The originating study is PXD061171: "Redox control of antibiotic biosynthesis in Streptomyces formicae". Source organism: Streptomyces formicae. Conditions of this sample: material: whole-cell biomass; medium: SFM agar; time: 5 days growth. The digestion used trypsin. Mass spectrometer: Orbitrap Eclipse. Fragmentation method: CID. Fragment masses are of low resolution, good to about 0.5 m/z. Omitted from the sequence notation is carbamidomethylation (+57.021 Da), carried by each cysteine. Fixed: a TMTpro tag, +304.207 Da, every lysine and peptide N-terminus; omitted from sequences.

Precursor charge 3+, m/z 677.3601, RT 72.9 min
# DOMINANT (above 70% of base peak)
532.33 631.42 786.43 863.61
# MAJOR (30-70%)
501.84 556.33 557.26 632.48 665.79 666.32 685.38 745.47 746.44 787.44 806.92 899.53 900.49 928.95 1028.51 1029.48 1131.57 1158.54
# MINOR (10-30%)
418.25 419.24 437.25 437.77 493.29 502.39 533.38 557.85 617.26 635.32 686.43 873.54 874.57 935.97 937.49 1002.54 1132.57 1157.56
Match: LNVNQEELTEHLMR
Posterior probability: 99%
Close rivals: nothing close
Chemical formula: C80[13C]7H145N23[15N]2O28S
Theoretical neutral mass: 2029.0587 Da
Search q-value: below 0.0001
Protein: Trigger factor (tig, A0A291Q7S0)
Protein positions: 367-380
Species: Streptomyces formicae
Order not shown by the fragments: L12-M13
Peaks accounted for: 419.24 is y3+, 556.33 is y4+, 685.38 is y5+, 786.43 is y6+, 899.53 is y7+, 1028.51 is y8+, 1157.56 is y9+, 418.25 is b1+, 532.33 is b2+, 631.42 is b3+, 745.47 is b4+, 873.54 is b5+, 437.25 is b5++, 1002.54 is b6+, 1131.57 is b7+, 928.95 is b13++, 533.38 is b2+ iso1, 557.26 is y4+ iso1, 632.48 is b3+ iso1, 787.44 is y6+ iso1, 1029.48 is y8+ iso1, 1132.57 is b7+ iso1